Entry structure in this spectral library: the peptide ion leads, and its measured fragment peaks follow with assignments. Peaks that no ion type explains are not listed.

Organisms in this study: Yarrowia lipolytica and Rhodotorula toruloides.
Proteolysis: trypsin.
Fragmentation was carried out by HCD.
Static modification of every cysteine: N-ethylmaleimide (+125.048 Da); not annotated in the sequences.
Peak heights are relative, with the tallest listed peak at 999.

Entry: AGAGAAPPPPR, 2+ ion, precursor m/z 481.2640
129.065=24 [b2]  169.096=10 [AP internal]  186.087=17 [GAG internal]  200.102=52 [b3]  229.129=19 [a4]
257.124=64 [b4]  271.140=23 [AGAA internal]  272.170=12 [y2]  282.168=153 [y5++]  297.155=42 [GAAP internal]
300.166=95 [a5]  317.686=12 [y6++]  328.161=168 [b5]  369.224=38 [y3]  371.204=137 [a6]
381.188=89 [b6-H2O]  399.198=119 [b6]  466.277=95 [y4]  472.260=31 [parent-H2O++]  546.306=15 [y5-NH3]
563.330=999 [y5]  634.367=239 [y6]  705.406=51 [y7]  762.426=88 [y8]
ID confidence: 0.99

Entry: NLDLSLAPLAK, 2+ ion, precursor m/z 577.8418
129.102=75 [y1-H2O]  147.112=162 [y1]  183.150=67 [PL-CO internal]  200.139=999 [a2]  201.123=104 [y2-NH3]
211.109=65 [b2-NH3]  211.142=68 [PL internal]  228.134=639 [b2]  229.117=75 [LD internal]  325.150=80 [b3-H2O]
343.161=379 [b3]  428.287=520 [y4]  499.323=221 [y5]  612.407=163 [y6]  699.441=590 [y7]
812.526=331 [y8]  927.552=994 [y9]
ID confidence: 0.99